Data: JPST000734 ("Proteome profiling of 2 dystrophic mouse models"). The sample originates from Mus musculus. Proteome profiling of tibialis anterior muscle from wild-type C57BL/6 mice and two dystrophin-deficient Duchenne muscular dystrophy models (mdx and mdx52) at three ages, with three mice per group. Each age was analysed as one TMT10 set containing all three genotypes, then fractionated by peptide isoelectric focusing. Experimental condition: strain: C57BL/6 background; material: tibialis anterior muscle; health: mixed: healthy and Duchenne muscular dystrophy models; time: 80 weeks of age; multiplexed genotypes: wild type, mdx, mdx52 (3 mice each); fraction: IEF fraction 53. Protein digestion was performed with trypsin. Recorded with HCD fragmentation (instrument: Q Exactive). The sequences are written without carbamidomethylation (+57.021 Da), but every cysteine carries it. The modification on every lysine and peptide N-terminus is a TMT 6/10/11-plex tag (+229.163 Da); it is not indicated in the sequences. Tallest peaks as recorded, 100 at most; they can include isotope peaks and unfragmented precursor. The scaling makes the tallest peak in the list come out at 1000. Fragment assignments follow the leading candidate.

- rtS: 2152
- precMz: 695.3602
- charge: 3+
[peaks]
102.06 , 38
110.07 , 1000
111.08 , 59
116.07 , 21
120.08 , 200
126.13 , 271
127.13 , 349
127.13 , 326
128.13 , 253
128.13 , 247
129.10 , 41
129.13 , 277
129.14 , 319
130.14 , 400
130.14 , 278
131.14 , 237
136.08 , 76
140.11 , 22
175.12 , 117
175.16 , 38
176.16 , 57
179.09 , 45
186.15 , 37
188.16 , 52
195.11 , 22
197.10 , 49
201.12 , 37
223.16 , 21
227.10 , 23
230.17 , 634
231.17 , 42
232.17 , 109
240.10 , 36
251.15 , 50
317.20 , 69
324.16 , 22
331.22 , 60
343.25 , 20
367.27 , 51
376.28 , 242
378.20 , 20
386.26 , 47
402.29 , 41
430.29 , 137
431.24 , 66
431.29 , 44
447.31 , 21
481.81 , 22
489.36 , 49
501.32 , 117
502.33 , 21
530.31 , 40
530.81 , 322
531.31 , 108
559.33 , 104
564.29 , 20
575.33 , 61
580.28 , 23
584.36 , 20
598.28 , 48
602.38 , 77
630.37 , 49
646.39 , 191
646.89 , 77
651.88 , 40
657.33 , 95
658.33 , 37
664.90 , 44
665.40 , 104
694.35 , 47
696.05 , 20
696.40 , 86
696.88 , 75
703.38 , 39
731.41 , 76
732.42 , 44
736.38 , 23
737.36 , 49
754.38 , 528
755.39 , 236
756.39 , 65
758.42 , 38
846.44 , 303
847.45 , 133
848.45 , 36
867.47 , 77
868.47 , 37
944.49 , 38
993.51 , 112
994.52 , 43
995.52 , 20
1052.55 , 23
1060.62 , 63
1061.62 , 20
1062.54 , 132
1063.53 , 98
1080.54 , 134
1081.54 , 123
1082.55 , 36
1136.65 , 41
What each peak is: 175.12 y1 +R, 431.24 y3 +QQ, 657.33 y5 +PE, 754.38 y6 +P, 867.47 y7 +L, 331.22 b1 +T, 430.29 b2 +V, 501.32 b3 +A, 602.38 b4 +T, 731.41 b5 +E, 846.44 b6 +D, 993.51 b7 +F, 1080.54 b8 +S, 736.38 y6-H2O, 737.36 y6-NH3, 584.36 b4-H2O, 1062.54 b8-H2O, 402.29 a2, 1052.55 a8, 195.11 int. PP, 223.16 int. HL-CO, 227.10 int. PE, 251.15 int. HL, 324.16 int. PPE, 580.28 int. PPEQQ, 102.06 Imm-E, 110.07 Imm-H, 120.08 Imm-F, 230.17 whole tag, 126.13 reporter, 127.13 reporter, 127.13 reporter, 128.13 reporter, 128.13 reporter, 129.13 reporter, 129.14 reporter, 130.14 reporter, 130.14 reporter, 131.14 reporter, 111.08 Imm-H isotope, 231.17 whole tag isotope, 431.29 b2 isotope, 502.33 b3 isotope, 658.33 y5 isotope, 732.42 b5 isotope, 755.39 y6 isotope, 756.39 y6 2nd isotope, 847.45 b6 isotope, 848.45 b6 2nd isotope, 868.47 y7 isotope, 994.52 b7 isotope, 995.52 b7 2nd isotope, 1063.53 b8-H2O isotope, 1081.54 b8 isotope, 1082.55 b8 2nd isotope
Candidate: TVATEDFSHLPPEQQR 99%
Chemical formula: C88[13C]4H143N24[15N]O30
Mass error: +2.4 ppm
Cleavages seen: 13 of 15
Protein match: Cdc42-interacting protein 4 (Trip10, Q8CJ53)
Measured neutral mass: 2083.059 Da
Order not fixed by the main ion series: P12-E13